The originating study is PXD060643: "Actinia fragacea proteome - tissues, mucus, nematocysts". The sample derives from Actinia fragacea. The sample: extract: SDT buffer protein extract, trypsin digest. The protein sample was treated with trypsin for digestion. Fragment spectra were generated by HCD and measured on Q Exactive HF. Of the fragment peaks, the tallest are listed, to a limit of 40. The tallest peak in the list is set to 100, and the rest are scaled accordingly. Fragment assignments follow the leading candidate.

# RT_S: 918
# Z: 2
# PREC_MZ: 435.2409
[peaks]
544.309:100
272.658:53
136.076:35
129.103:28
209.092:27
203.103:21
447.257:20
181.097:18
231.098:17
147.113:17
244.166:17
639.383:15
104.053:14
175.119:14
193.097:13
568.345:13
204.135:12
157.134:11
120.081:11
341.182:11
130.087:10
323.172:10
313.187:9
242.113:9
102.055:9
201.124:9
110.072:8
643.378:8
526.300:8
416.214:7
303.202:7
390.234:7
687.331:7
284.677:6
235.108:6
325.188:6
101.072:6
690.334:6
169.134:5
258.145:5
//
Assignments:
544.309,y6
272.658,y6 2+
129.103,y1-H2O
209.092,b2-H2O
447.257,y5
147.113,y1
204.135,y2
341.182,internal-VPGS
130.087,y1-NH3
313.187,y7-H2O 2+
242.113,internal-PGS
102.055,a1
643.378,y7
526.300,y6-H2O
303.202,y3
390.234,y4
Proposed peptides:
- EPVPGSVGK	0.99
Modifications: none
Formula: C38H64N10O13
Calculated monoisotopic mass: 868.4654 Da
Precursor error: +2.1 ppm
Explained intensity: 54%
Backbone bonds with an ion: 7 of 8
Protein: Serine/threonine-protein kinase Sgk1-like isoform X1 (LOC116294059, A0A6P8HQR3)